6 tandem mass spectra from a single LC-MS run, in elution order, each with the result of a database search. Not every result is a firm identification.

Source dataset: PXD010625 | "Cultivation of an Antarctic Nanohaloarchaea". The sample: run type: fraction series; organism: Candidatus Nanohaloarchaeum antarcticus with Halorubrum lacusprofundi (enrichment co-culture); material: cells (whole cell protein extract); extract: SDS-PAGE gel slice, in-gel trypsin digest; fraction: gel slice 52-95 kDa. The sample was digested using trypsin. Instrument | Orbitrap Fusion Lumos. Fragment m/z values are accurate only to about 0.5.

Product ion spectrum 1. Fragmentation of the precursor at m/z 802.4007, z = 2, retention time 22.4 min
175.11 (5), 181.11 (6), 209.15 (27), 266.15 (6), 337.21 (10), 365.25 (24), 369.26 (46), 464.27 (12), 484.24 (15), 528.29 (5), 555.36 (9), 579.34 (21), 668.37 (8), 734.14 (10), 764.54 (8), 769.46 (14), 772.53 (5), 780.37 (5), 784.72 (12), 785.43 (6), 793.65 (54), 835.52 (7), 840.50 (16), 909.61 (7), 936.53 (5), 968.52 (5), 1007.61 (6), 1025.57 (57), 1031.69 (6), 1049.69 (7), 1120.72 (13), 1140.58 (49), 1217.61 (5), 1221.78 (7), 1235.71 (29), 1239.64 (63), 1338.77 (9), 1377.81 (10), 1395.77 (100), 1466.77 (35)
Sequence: HAGVVDGQATIAN[Deamidated]GHR (confidence 99%)
Theoretical neutral mass: 1602.7863 Da | Explained intensity: 95% | Bonds covered: 14 of 15
What each peak is:
175.11	y1
181.11	a2
209.15	b2
266.15	b3
337.21	a4
365.25	b4
369.26	y3
464.27	b5
484.24	y4
555.36	y5
579.34	b6
668.37	y6
734.14	y15^2
764.54	b8
769.46	y7
793.65	prec-H2O^2
835.52	b9
840.50	y8
936.53	b10
968.52	y9
1007.61	y10-H2O
1025.57	y10
1031.69	b11-H2O
1049.69	b11
1120.72	b12
1140.58	y11
1217.61	b13-H2O
1221.78	y12-H2O
1235.71	b13
1239.64	y12
1338.77	y13
1377.81	y14-H2O
1395.77	y14
1466.77	y15

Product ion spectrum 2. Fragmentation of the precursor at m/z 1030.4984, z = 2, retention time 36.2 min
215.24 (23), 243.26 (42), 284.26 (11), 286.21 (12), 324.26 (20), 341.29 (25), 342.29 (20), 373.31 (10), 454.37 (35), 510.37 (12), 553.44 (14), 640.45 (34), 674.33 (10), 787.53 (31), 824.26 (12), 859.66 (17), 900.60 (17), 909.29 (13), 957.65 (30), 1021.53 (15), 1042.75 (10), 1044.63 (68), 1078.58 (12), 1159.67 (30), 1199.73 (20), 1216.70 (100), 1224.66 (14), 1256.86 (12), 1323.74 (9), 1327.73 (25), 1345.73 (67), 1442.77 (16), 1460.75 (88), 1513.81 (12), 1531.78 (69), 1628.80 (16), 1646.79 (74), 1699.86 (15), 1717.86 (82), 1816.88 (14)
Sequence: ELVADADEGDSGLFSVLGHK at M+1 (confidence 90%)
Theoretical neutral mass: 2057.9906 Da | Explained intensity: 91% | Bonds covered: 17 of 19
What each peak is:
215.24	a2
243.26	b2
284.26	y2
324.26	b3-H2O or y3-NH3
341.29	y3
342.29	b3
454.37	y4
510.37	b5-H2O
553.44	y5
640.45	y6
787.53	y7
824.26	y16^2
859.66	y17^2
900.60	y8
909.29	y18^2
957.65	y9
1044.63	y10
1159.67	y11
1199.73	y12-NH3
1216.70	y12
1327.73	y13-H2O
1345.73	y13
1442.77	y14-H2O
1460.75	y14
1513.81	y15-H2O
1531.78	y15
1628.80	y16-H2O
1646.79	y16
1699.86	y17-H2O
1717.86	y17
1816.88	y18

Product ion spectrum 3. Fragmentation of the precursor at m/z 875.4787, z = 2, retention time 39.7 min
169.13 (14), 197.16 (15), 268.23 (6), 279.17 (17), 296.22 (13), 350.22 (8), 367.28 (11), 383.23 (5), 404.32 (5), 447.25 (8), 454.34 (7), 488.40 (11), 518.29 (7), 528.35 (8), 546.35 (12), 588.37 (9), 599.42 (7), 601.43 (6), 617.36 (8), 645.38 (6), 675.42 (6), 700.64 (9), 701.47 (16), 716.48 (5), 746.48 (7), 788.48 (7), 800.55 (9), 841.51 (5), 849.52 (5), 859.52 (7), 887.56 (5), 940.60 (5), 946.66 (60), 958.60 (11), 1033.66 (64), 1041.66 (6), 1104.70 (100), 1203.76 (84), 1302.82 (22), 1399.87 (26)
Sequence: YDAPIVGSPFTIELVK at M+1 (confidence 85%); YDAPVIGSPFTIELVK at M+1 (confidence 5%)
These differ by one swap of neighbours.
Theoretical neutral mass: 1747.9396 Da | Explained intensity: 38% | Bonds covered: 8 of 15
What each peak is (top candidate):
279.17	b2
350.22	b3
447.25	b4
488.40	y4
601.43	y5
700.64	y13^2
716.48	b7
849.52	y7
946.66	y8
1033.66	y9
1302.82	y12
1399.87	y13

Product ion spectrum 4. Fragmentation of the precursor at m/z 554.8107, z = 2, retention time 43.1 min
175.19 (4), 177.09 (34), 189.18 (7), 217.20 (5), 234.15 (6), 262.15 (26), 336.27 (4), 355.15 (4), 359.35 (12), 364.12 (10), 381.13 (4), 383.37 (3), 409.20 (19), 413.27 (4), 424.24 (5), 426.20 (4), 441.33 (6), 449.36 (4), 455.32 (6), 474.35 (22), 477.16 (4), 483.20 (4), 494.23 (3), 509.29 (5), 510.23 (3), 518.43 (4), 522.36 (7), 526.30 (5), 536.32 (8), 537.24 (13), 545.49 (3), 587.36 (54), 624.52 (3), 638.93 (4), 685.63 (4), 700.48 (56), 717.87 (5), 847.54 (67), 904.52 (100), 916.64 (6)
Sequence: [Carbamidomethyl]-FGFLLDALR (confidence 85%)
Theoretical neutral mass: 1107.6077 Da | Explained intensity: 77% | Bonds covered: 7 of 8
What each peak is:
175.19	y1
177.09	a1
234.15	a2
262.15	b2
359.35	y3
381.13	a3
409.20	b3
424.24	y7^2
474.35	y4
522.36	b4
587.36	y5
700.48	y6
847.54	y7
904.52	y8
916.64	b8-H2O

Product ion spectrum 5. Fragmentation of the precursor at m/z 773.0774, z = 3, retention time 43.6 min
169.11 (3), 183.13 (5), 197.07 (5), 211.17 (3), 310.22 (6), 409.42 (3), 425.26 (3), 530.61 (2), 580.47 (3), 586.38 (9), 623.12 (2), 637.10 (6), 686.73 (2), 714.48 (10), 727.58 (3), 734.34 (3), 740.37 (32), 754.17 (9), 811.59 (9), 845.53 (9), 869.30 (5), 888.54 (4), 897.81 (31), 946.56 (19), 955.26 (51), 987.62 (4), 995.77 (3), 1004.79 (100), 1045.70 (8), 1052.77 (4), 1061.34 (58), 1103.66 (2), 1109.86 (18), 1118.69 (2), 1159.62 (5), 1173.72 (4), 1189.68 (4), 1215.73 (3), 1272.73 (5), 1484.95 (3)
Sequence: VPIVDGDDGLVGLVTMQGILQR with a sodium ion in place of a proton (+21.982 Da) (unlocalised) (confidence 90%)
What each peak is:
169.11	a2
197.07	b2
310.22	b3
409.42	b4
586.38	y5
637.10	b13^2
714.48	y6
811.59	y15^2
845.53	y7
869.30	y16^2
888.54	y17-H2O^2
897.81	y17^2
946.56	y8
955.26	y18^2
995.77	y19-H2O^2
1004.79	y19^2
1045.70	y9
1061.34	y20^2
1109.86	y21^2
1159.62	b12
1215.73	y11
1272.73	b13
1484.95	y14

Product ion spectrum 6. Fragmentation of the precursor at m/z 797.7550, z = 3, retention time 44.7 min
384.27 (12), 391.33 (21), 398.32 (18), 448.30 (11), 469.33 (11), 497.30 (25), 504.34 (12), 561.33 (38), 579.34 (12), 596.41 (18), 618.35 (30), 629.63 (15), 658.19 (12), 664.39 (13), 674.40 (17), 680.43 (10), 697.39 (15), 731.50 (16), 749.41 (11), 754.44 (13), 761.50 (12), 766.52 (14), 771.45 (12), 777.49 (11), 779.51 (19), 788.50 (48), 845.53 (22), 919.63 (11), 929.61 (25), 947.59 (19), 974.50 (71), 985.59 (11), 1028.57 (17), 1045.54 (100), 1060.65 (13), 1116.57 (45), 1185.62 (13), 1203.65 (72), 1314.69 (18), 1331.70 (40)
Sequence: VAINVVTSYLQSAAE[Carbamidomethyl]NLGLSER (confidence 70%)
What each peak is:
391.33	y3
398.32	b4
469.33	a5
497.30	b5
504.34	y4
561.33	y5
579.34	b6-NH3
596.41	b6
674.40	y6
680.43	b7-NH3
697.39	b7
766.52	b8-H2O
771.45	y7-NH3
788.50	y7
929.61	b9-H2O
947.59	b9
974.50	y8
1028.57	y9-NH3
1045.54	y9
1060.65	b10
1116.57	y10
1185.62	y11-H2O
1203.65	y11
1314.69	y12-NH3
1331.70	y12